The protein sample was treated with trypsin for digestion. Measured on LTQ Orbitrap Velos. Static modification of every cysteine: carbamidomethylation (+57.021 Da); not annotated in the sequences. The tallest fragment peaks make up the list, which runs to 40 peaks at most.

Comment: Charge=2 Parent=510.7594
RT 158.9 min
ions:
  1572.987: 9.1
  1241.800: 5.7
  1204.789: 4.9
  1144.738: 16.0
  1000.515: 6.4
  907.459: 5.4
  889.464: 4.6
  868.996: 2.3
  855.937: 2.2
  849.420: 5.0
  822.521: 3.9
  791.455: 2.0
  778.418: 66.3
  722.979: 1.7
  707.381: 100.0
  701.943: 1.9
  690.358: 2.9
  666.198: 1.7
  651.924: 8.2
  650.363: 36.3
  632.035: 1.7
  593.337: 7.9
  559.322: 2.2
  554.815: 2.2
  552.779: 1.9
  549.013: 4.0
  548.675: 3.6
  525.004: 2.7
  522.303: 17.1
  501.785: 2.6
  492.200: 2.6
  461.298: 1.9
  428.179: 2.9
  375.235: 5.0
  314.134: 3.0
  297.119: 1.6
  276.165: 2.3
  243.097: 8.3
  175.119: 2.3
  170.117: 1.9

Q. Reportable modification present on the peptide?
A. The answer is yes: acetylation on the N-terminus.

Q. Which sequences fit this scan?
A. (ac)-AEAGGAFVTR, 99%

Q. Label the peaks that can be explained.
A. 175.119: y1 +R | 276.165: y2 +T | 375.235: y3 +V | 522.303: y4 +F | 593.337: y5 +A | 650.363: y6 +G | 707.381: y7 +G | 778.418: y8 +A | 907.459: y9 +E | 243.097: b2 +(ac)-AE | 314.134: b3 +A | 428.179: b5 +GG | 690.358: y7-NH3